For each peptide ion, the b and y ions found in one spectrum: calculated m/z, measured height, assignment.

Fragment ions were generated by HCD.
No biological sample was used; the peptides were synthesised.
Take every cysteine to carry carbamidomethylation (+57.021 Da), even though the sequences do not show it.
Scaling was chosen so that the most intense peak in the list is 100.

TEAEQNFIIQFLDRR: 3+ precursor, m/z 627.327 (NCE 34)
166.114;4 "y2^2"
175.119;16 "y1"
231.098;35 "b2"
302.135;7 "b3"
331.220;22 "y2"
446.247;2 "y3"
474.275;4 "y7^2"
530.817;4 "y8^2"
604.351;9 "y9^2"
661.372;18 "y10^2"
725.402;26 "y11^2"
789.923;22 "y12^2"
825.442;100 "y13^2"
889.963;8 "y14^2"

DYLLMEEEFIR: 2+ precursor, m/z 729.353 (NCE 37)
175.119;27 "y1"
279.098;100 "b2"
288.203;6 "y2"
392.182;34 "b3"
435.271;16 "y3"
505.266;2 "b4"
564.314;16 "y4"
693.357;24 "y5"
822.399;40 "y6"
953.440;86 "y7"
1066.524;58 "y8"
1179.608;16 "y9"

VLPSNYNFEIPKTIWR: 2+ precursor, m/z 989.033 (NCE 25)
361.198;2 "y2"
790.915;1 "y12^2"
800.478;16 "y6"
882.957;100 "y14^2"
913.562;6 "y7"
939.499;6 "y15^2"
1042.604;4 "y8"
1064.505;2 "b9"
1177.589;4 "b10"
1189.673;5 "y9"
1303.716;4 "y10"

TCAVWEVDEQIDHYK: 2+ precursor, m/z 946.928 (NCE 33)
147.113;3 "y1"
262.086;34 "b2"
310.176;6 "y2"
333.123;100 "b3"
432.191;24 "b4"
447.235;21 "y3"
562.262;15 "y4"
675.346;6 "y5"
932.447;13 "y7"
1047.474;21 "y8"
1146.543;20 "y9"
1275.585;30 "y10"
1461.664;31 "y11"

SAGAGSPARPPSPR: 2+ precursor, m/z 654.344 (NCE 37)
159.076;21 "b2"
175.119;25 "y1"
216.098;56 "b3"
272.172;15 "y2"
287.135;11 "b4"
344.156;5 "b5"
431.188;5 "b6"
439.254;17 "y8^2"
456.257;4 "y4"
482.770;8 "y9^2"
511.281;7 "y10^2"
546.799;3 "y11^2"
553.309;100 "y5"
575.310;18 "y12^2"
610.828;7 "y13^2"
755.379;34 "b9"
877.500;9 "y8"
1021.554;6 "y10"
1036.517;10 "b12"
1133.570;10 "b13"

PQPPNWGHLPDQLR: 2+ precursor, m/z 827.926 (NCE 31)
175.119;3 "y1"
226.119;14 "b2"
288.203;1 "y2"
323.171;1 "b3"
416.262;10 "y3"
420.224;1 "b4"
468.257;1 "y8^2"
531.289;1 "y4"
534.267;1 "b5"
561.296;1 "y9^2"
618.318;3 "y10^2"
628.341;12 "y5"
666.844;13 "y11^2"
715.370;100 "y12^2"
720.346;1 "b6"
741.425;5 "y6"
878.484;4 "y7"
914.427;1 "b8"
935.506;8 "y8"
1027.511;1 "b9"
1121.585;3 "y9"
1235.628;2 "y10"
1332.681;6 "y11"
1429.734;9 "y12"

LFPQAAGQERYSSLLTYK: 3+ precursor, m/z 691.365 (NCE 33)
147.113;23 "y1"
261.160;19 "b2"
310.176;27 "y2"
411.224;20 "y3"
524.308;8 "y4"
631.320;6 "b11^2"
694.364;3 "y11^2"
722.875;16 "y12^2"
758.394;30 "y13^2"
793.912;100 "y14^2"
811.456;2 "y7"
857.942;56 "y15^2"
906.468;88 "y16^2"
1259.663;2 "y10"

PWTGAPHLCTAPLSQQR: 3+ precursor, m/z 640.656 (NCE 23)
284.139;30 "b2"
364.706;6 "y6^2"
374.182;10 "b7^2"
385.187;5 "b3"
430.724;6 "b8^2"
431.236;1 "y3"
510.740;4 "b9^2"
513.246;2 "b5"
518.268;1 "y4"
561.263;3 "b10^2"
587.306;4 "y10^2"
596.782;10 "b11^2"
704.362;11 "y12^2"
728.405;23 "y6"
739.880;2 "y13^2"
747.357;4 "b7"
768.391;17 "y14^2"
799.442;2 "y7"
818.915;100 "y15^2"
900.490;5 "y8"
911.954;28 "y16^2"
1060.520;7 "y9"
1173.604;4 "y10"
1192.557;2 "b11"

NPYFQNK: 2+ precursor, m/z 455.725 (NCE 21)
212.103;20 "b2"
261.156;12 "y2"
350.177;11 "y5^2"
389.214;23 "y3"
398.703;100 "y6^2"
536.283;53 "y4"
699.346;41 "y5"

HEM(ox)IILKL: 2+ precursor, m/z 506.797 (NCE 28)
132.102;5 "y1"
260.197;52 "y2"
264.118;1 "b4^2"
267.109;18 "b2"
320.660;7 "b5^2"
373.281;13 "y3"
377.202;1 "b6^2"
414.144;8 "b3"
441.249;3 "b7^2"
486.365;3 "y4"
527.228;35 "b4"
599.449;1 "y5"
640.312;80 "b5"
746.484;7 "y6"
753.396;100 "b6"
875.527;9 "y7"
881.491;4 "b7"

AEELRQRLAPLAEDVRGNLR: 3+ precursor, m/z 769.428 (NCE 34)
175.119;43 "y1"
201.087;7 "b2"
288.203;4 "y2"
330.130;6 "b3"
357.722;100 "y6^2"
415.236;9 "y7^2"
442.241;10 "b7^2"
459.267;10 "y4"
534.301;4 "b9^2"
620.344;9 "y11^2"
639.370;4 "b11^2"
655.862;4 "y12^2"
712.404;9 "y13^2"
714.437;13 "y6"
727.373;4 "b6"
739.410;13 "b13^2"
796.923;51 "b14^2"
1066.582;6 "b19^2"
1067.596;7 "b9"
1592.839;6 "b14"

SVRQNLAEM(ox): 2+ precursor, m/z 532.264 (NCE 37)
166.053;100 "y1"
187.108;3 "b2"
293.159;4 "b5^2"
295.096;8 "y2"
343.209;11 "b3"
349.701;3 "b6^2"
366.133;3 "y3"
385.219;1 "b7^2"
471.267;5 "b4"
585.310;42 "b5"
698.394;36 "b6"
769.432;47 "b7"
877.420;2 "y7"
898.474;37 "b8"